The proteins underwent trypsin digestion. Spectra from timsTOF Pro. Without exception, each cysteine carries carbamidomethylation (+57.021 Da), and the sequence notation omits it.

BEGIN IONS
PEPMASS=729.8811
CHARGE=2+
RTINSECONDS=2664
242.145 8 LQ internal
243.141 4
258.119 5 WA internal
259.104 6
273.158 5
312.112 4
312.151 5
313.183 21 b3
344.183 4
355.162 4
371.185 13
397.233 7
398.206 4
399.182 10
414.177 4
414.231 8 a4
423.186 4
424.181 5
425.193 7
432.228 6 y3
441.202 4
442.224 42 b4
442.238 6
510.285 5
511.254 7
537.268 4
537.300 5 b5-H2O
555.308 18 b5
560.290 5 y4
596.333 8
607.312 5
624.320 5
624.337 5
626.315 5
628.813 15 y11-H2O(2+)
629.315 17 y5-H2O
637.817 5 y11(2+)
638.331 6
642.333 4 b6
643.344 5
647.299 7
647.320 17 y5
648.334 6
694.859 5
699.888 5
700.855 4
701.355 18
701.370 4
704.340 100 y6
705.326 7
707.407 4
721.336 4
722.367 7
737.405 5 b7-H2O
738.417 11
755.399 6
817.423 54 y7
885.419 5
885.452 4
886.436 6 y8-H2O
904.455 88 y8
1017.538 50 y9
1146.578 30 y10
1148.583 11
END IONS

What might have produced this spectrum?
- ALQELSIGSQWAR (0.99)

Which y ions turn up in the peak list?
y3, y4, y5, y6, y7, y8, y9, y10 and y11.